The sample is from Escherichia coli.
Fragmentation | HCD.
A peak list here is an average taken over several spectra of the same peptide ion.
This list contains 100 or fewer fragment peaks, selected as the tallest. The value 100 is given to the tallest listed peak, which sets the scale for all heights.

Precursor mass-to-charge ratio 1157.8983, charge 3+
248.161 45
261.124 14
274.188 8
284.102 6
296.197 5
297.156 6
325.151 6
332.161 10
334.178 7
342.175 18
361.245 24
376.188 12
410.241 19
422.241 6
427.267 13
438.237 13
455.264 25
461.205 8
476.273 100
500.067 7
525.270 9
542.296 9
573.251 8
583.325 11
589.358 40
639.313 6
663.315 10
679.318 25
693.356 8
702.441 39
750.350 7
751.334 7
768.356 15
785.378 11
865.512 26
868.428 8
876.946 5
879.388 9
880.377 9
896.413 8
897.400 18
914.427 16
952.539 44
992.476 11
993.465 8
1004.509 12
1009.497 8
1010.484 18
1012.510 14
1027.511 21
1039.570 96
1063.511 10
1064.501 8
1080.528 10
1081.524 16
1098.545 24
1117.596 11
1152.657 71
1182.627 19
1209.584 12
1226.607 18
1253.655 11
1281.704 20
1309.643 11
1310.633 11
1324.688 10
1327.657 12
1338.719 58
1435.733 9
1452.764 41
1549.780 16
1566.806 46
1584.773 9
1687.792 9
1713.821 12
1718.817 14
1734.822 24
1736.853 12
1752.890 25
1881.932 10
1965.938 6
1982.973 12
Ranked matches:
  GGLNLTN(+0.98)EELAQTFTEWNNGELSSYLIDITK (0.98)
Modified residues: deamidation on N7; Explained intensity: 57%; Source protein: 6-phosphogluconate dehydrogenase, decarboxylating (gnd, P00350); Position in protein: 206-236; Species: Escherichia coli; Residues the ladder does not order: G1-N4, T6-F14, T30-K31
Marked peaks:
y4: 476.273
y9: 1039.570
y10: 1152.657
y12: 1338.719
y14: 1566.806
y2: 248.161
y8: 952.539
y13: 1452.764
y5: 589.358
y6: 702.441
y7: 865.512
y15: 1752.890
b5: 455.264
y3: 361.245
y11: 1281.704
b4: 342.175
y14-NH3: 1549.780
b5-NH3: 438.237
a5: 427.267
y17: 1982.973
y23-H2O++: 1327.657
y16: 1881.932
y13-NH3: 1435.733
y15-NH3++: 868.428
b4-NH3: 325.151
y17-NH3: 1965.938
y15++: 876.946